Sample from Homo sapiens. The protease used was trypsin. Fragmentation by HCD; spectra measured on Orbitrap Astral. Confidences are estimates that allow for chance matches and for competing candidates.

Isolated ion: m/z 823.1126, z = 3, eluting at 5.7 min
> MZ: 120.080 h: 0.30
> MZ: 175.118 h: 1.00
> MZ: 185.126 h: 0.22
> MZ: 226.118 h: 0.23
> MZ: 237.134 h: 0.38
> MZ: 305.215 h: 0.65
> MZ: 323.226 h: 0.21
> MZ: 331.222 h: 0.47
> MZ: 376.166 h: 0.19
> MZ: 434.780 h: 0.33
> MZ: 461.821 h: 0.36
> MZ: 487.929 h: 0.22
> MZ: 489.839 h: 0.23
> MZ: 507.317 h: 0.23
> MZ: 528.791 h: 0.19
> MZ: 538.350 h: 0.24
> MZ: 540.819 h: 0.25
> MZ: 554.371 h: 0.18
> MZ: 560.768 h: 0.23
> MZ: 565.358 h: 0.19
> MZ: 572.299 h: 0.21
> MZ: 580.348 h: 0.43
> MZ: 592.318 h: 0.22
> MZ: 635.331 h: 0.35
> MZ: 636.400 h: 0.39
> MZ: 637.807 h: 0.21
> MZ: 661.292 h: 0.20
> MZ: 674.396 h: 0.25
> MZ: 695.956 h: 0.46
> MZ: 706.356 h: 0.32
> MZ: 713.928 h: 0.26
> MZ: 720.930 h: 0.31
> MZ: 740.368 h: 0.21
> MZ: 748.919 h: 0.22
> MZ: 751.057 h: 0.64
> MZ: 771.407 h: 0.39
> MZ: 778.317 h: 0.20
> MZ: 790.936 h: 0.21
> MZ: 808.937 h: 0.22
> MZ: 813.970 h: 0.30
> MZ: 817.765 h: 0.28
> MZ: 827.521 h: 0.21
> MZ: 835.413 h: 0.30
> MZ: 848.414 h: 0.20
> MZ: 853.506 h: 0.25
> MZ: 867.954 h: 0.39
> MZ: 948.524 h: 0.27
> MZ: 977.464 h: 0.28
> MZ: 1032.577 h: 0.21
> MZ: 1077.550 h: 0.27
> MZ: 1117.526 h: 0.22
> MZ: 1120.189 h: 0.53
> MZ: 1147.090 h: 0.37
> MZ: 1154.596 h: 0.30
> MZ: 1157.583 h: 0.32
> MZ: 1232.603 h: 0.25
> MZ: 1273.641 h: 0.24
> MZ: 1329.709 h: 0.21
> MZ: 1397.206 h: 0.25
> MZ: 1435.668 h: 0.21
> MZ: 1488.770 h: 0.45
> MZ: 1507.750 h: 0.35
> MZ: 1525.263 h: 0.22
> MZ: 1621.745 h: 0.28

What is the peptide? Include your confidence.
[+304.2071]-K[+304.2071]MPDLPGAVDEPYDRR
Posterior probability: 0.99

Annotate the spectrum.
175.118 is y1, 305.215 is whole tag, 331.222 is y2, 434.780 is b2^2+, 540.819 is b4^2+, 560.768 is y9^2+, 637.807 is y11^2+, 674.396 is b7^2+, 706.356 is y5, 835.413 is y6, 1147.090 is b15^2+

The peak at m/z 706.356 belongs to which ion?
Ion: y5. m/z: 706.356. Corresponds to the last 5 residues (PYDRR), charge 1+.

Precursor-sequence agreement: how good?
m/z (calc) = 823.1135; error = -1.1 ppm.

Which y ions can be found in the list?
y1, y2, y5, y6, y9 and y11.

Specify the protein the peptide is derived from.
Kynurenine--oxoglutarate transaminase 1 (KYAT1, Q16773), residues 350 to 365.